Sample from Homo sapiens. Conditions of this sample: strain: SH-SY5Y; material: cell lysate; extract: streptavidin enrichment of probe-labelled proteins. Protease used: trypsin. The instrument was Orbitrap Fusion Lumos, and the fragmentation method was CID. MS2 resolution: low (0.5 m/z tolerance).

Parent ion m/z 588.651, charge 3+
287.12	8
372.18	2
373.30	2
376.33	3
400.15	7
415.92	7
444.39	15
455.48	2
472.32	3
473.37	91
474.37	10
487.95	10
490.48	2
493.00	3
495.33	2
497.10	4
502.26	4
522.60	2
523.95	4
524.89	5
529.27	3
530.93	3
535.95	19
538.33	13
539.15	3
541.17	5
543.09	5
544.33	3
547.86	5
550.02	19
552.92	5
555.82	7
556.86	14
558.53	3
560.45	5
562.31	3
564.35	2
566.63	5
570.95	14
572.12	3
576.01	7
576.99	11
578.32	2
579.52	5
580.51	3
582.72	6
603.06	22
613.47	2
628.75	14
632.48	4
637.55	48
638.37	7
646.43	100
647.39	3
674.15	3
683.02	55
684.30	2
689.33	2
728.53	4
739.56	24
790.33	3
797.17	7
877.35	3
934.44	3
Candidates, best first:
- NGDIC(+57.02)ETSGK(+229.16)PK(+229.16) (0.99)
Matched intensity: 61%; Bond coverage: 9 of 11; Taxon: Homo sapiens; Precursor neutral mass: 1762.931 Da; Order not shown by the fragments: N1-D3
Fragment ions: 376.33 = y1, 473.37 = y2, 444.39 = y4²⁺, 538.33 = y6²⁺, 603.06 = y7²⁺, 683.02 = y8²⁺, 739.56 = y9²⁺, 287.12 = b3, 400.15 = b4, 689.33 = b6, 790.33 = b7, 877.35 = b8, 934.44 = b9, 646.43 = b10²⁺, 637.55 = b10-H2O²⁺, 474.37 = y2+i